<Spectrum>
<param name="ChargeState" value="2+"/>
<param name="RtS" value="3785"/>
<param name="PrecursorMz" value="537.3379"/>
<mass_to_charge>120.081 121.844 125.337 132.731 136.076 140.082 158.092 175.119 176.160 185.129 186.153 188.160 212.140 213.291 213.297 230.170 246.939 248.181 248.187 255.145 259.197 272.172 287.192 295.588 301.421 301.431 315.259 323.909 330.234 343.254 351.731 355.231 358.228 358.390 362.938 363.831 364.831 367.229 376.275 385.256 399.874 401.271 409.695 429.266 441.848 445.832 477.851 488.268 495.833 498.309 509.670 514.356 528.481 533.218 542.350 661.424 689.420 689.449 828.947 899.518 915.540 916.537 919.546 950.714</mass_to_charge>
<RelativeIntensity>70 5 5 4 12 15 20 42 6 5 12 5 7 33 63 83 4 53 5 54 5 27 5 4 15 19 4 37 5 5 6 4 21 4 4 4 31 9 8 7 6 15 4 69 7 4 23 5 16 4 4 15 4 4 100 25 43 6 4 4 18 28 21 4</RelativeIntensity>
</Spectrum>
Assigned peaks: 120.081: imm. F, 158.092: y1-NH3, 175.119: y1, 185.129: internal AL, 230.170: intact tag, 255.145: y2-NH3, 259.197: a1, 272.172: y2, 287.192: b1, 330.234: a2, 358.228: b2, 385.256: y3, 401.271: a3, 429.266: b3, 514.356: a4, 542.350: b4, 661.424: a5, 689.420: b5
Top candidate: [TMT6plex]-GAALFLPR
Reliability: 98%
Other candidates: n/a
Elemental formula: C48[13C]4H85N12[15N]O11 | Monoisotopic mass: 1072.6596 Da | Explained intensity: 53% | Bond coverage: 7 of 7 | From protein: Protein phosphatase Slingshot homolog 2 (Ssh2, Q5SW75) | Protein positions: 46-53 | Species: Mus musculus | Measured neutral mass: 1072.661 Da | Residues the ladder does not order: none

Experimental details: Origin (species): Mus musculus. Digest: trypsin. The spectra come from Q Exactive HF, and fragmentation was by HCD.